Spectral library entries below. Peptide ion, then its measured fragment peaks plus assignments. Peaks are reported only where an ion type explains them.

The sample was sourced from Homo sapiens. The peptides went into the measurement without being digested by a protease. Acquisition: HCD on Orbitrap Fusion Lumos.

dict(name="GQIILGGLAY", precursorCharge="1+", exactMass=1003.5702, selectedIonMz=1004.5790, m_z=[136.076, 182.081, 186.087, 228.134, 242.150, 253.118, 271.176, 284.196, 299.171, 340.259, 341.218, 355.234, 384.260, 412.255, 497.345, 508.313, 525.340, 554.367, 564.353, 565.332, 582.360, 593.328, 611.387, 621.373, 622.355, 639.383, 724.473, 734.456, 752.465, 805.491], h=[3, 2, 49, 14, 4, 6, 5, 2, 100, 3, 18, 3, 21, 40, 7, 3, 8, 3, 2, 3, 2, 2, 8, 5, 7, 12, 2, 3, 3, 2], ann=["imm. Y", "y1", "b2", "int LGG", "int GLA", "y2", "a3", "int ILG", "b3", "int IIL", "int ILGG", "int QII", "a4", "b4", "a5", "b5-NH3", "b5", "a6", "b6-H2O", "b6-NH3", "b6", "y6", "a7", "b7-H2O", "b7-NH3", "b7", "a8", "b8-H2O", "b8", "b9-H2O"])
Confidence in the match: very strong

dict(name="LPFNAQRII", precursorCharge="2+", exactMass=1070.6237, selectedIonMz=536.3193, m_z=[120.081, 132.102, 183.149, 211.144, 217.134, 245.129, 358.215, 359.171, 401.287, 405.716, 414.230, 431.251, 470.771, 471.265, 472.255, 479.777, 527.806, 529.347, 600.383, 697.394, 714.370, 714.426, 827.452, 844.465, 861.494, 941.521, 958.547], h=[11, 7, 16, 16, 20, 13, 5, 6, 5, 4, 17, 2, 5, 12, 3, 100, 6, 13, 25, 4, 2, 70, 4, 4, 83, 3, 28], ann=["imm. F", "y1", "a2", "b2", "int PF-CO", "int PF", "b3", "int PFN", "y3", "b7-NH3++", "b7++", "y7++", "b8++", "y8-NH3++", "b4", "y8++", "p-NH3++", "y4", "y5", "y6-NH3", "int PFNAQR", "y6", "b7", "y7-NH3", "y7", "y8-NH3", "y8"])
Confidence in the match: very strong

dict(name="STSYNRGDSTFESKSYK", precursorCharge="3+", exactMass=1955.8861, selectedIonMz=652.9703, m_z=[120.081, 129.102, 130.086, 136.076, 147.113, 161.092, 171.077, 189.087, 216.134, 258.109, 306.671, 310.176, 362.188, 397.208, 444.727, 495.250, 525.304, 538.767, 590.277, 590.611, 612.335, 623.959, 624.292, 646.966, 647.300, 723.367, 741.379, 751.354, 759.863, 815.355, 832.390, 841.395, 863.363, 875.906, 876.406, 881.375, 884.911, 888.448, 926.426, 935.435, 950.394, 968.404, 989.495, 1041.460, 1051.444, 1069.454, 1076.527, 1216.521], h=[10, 8, 3, 2, 4, 23, 11, 19, 3, 6, 2, 4, 3, 11, 6, 3, 3, 3, 5, 6, 15, 5, 7, 6, 9, 4, 18, 2, 10, 2, 3, 21, 3, 12, 15, 10, 100, 16, 2, 7, 2, 4, 4, 2, 5, 8, 5, 2], ann=["imm. F", "y1-H2O", "y1-NH3", "imm. Y", "y1", "a2", "b2-H2O", "b2", "int SK", "b3-H2O", "y5++", "y2", "y6-H2O++", "y3", "y7++", "y8++", "y4", "y9++", "y15+++", "y15+++ isotope", "y5", "y16+++", "y16+++ isotope", "p-H2O+++", "p-NH3+++", "y6-H2O", "y6", "y13-NH3++", "y13++", "b15-H2O++", "y14-H2O++", "y14++", "b8-H2O", "y15-H2O++", "y15-NH3++", "b8", "y15++", "y7", "y16-H2O++", "y16++", "b9-H2O", "b9", "y8", "a10", "b10-H2O", "b10", "y9", "b11"])
Confidence in the match: very strong